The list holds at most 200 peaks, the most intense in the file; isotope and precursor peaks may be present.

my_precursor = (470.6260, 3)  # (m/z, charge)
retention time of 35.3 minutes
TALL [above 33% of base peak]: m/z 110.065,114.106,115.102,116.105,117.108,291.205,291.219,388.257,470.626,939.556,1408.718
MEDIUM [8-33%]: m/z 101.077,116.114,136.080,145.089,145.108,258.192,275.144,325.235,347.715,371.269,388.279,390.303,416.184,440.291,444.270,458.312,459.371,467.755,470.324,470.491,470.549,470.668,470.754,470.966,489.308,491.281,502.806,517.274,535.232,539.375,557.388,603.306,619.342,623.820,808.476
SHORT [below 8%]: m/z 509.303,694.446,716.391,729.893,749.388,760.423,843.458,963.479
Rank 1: [+144.1021]-LISVHNLTPK[+144.1021]
Reliability: secure
Mods: an iTRAQ 4-plex tag on the N-terminus and an iTRAQ 4-plex tag on K10; Molecular formula: C59[13C]6H112N16[15N]2O16; Residues whose order the peaks leave open: I2-S3, T8-P9
Labelled peaks: 470.626 = parent^3 | 115.102 = reporter ion | 116.105 = reporter ion | 117.108 = reporter ion | 114.106 = reporter ion | 291.219 = y1 | 258.192 = b1 | 458.312 = b3 | 489.308 = y3 | 440.291 = b3-18 | 145.108 = tag ion | 539.375 = b4-18 | 808.476 = b6 | 116.114 = reporter ion | 347.715 = b5^2 | 557.388 = b4 | 502.806 = b8-18^2 | 694.446 = b5

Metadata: Sample from Arabidopsis thaliana. Recorded for this sample: material: root; fraction: SCX fraction 48. The proteins were cleaved with trypsin. Mass spectrometer used: TripleTOF 5600.